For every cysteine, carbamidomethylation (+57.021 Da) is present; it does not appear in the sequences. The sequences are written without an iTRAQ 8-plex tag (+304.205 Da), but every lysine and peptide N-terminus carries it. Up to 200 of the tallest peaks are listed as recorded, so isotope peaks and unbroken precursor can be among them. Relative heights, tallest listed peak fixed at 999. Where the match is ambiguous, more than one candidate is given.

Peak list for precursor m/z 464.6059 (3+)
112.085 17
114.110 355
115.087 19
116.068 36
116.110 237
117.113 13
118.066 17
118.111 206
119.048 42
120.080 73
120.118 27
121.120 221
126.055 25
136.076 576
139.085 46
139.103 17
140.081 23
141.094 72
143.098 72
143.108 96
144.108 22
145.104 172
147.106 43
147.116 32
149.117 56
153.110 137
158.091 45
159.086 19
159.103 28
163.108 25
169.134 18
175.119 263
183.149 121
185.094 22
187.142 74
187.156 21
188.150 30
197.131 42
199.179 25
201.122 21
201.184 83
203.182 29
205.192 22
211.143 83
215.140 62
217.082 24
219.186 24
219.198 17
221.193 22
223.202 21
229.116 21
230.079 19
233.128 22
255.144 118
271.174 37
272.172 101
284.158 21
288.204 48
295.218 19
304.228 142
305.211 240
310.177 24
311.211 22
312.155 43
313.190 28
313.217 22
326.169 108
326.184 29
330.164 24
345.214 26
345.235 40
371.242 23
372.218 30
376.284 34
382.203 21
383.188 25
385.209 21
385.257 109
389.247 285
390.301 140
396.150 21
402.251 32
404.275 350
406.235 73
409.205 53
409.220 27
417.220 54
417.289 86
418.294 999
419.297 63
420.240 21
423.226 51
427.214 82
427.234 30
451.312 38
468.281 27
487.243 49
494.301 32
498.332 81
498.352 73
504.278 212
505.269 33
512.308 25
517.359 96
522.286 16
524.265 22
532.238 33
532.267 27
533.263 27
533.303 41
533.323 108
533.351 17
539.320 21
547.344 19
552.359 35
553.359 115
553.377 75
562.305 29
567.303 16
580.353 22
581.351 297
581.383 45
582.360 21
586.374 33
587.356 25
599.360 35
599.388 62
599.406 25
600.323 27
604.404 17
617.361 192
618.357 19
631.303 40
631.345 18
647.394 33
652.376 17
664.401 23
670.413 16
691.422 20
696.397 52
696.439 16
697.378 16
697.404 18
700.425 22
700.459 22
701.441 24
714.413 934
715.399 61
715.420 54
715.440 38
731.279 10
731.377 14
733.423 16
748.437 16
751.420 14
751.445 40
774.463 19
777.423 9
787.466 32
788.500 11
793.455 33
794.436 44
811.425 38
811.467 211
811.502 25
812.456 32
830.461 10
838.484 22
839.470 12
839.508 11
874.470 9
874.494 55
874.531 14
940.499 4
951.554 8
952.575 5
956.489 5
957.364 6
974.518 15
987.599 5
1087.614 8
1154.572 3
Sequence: LYPPLDTIR (0.99)
Calculated monoisotopic mass: 1390.8127 Da
Precursor mass error: -12.1 ppm
Share of listed intensity explained: 58%
Bonds covered: 8 of 8
Protein match: Malic enzyme (ME1, A0ABI7X4M8)
Protein positions: 511-519
Taxon: Felis catus
Stretches of unproven order: none
Fragment matches: 418.294 b1; 714.413 y6; 136.076 Y immonium; 114.110 tag reporter; 581.351 b2; 389.247 y3; 175.119 y1; 305.211 whole tag; 116.110 tag reporter; 121.120 tag reporter; 504.278 y4; 811.467 y7; 118.111 tag reporter; 617.361 y5; 390.301 a1; 183.149 int(PL-CO); 553.359 a2; 326.169 int(PLD); 211.143 int(PL); 187.142 int(TI-CO); 406.235 y7++; 419.297 b1 isotope; 215.140 int(TI); 715.420 y6 isotope; 696.397 y6-H2O; 423.226 int(PPLD); 487.243 y4-NH3; 288.204 y2; 158.091 y1-NH3; 794.436 y7-NH3; 312.155 int(LDT-H2O); 271.174 y2-NH3; 599.360 y5-H2O; 793.455 y7-H2O; 372.218 y3-NH3; 600.323 y5-NH3; 120.118 tag reporter; 217.082 int(DT); 330.164 int(LDT); 371.242 y3-H2O; 201.122 int(LD-CO); 229.116 int(LD); 697.404 y6-H2O isotope; 697.378 y6-NH3; 974.518 y8; 117.113 tag reporter

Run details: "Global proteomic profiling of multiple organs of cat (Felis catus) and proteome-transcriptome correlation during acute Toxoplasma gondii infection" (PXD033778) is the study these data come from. The sample under study is from Felis catus. Conditions of this sample: time: 7 days post-infection. The sample was digested using trypsin. The mass spectrometer was TripleTOF 5600.